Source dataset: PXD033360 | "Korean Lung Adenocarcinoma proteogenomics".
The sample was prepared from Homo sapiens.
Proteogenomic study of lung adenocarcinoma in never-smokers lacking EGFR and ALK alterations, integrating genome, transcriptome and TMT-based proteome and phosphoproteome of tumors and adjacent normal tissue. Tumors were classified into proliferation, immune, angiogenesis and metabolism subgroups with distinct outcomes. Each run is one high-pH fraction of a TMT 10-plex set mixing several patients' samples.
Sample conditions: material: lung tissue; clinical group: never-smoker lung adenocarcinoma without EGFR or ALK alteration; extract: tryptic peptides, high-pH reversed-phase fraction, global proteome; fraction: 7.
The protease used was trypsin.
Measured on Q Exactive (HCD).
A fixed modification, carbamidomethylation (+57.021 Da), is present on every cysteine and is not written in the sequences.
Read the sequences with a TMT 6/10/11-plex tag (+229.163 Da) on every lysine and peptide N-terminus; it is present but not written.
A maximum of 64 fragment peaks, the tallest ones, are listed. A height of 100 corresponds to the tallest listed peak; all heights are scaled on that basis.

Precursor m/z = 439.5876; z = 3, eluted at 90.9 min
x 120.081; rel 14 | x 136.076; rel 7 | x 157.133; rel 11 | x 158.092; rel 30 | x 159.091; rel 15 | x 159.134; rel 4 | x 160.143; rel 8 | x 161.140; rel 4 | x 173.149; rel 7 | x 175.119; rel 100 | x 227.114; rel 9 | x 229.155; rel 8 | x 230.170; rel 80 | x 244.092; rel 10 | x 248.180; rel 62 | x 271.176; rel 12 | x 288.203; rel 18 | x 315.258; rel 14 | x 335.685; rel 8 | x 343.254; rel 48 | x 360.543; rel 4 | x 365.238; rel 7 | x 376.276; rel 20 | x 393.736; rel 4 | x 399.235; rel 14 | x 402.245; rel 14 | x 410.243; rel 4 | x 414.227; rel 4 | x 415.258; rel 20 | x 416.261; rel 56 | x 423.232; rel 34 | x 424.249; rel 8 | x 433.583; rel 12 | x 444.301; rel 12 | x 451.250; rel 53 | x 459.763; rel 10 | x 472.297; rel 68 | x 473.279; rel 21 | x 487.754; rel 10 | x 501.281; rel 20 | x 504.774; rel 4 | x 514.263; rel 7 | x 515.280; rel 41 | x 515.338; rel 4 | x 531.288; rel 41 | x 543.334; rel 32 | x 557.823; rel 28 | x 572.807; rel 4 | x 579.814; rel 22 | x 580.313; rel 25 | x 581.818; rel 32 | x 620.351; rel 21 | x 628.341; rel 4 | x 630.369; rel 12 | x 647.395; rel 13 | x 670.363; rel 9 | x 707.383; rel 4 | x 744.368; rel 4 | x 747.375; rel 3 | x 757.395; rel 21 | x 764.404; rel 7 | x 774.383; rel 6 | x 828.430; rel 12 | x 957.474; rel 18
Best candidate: LEASRDQLR [almost certain, 99%]
Modifications: only the fixed ones; Error: -0.1 ppm; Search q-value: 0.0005; Protein's organism: Homo sapiens; Neutral mass: 1315.741 Da; Order not shown by the fragments: none
Peak annotations: 175.119 [y1] | 288.203 [y2] | 416.261 [y3] | 531.288 [y4] | 423.232 [y7 2+] | 487.754 [y8 2+] | 343.254 [b1] | 472.297 [b2] | 543.334 [b3] | 630.369 [b4] | 393.736 [b5 2+] | 451.250 [b6 2+] | 515.280 [b7 2+] | 158.092 [y1-NH3] | 271.176 [y2-NH3] | 399.235 [y3-NH3] | 514.263 [y4-NH3] | 670.363 [y5-NH3] | 335.685 [y5-NH3 2+] | 757.395 [y6-NH3] | 828.430 [y7-NH3] | 414.227 [y7-H2O 2+] | 957.474 [y8-NH3] | 315.258 [a1] | 444.301 [a2] | 515.338 [a3] | 433.583 [precursor-H2O 3+] | 244.092 [int DQ] | 230.170 [tag ion]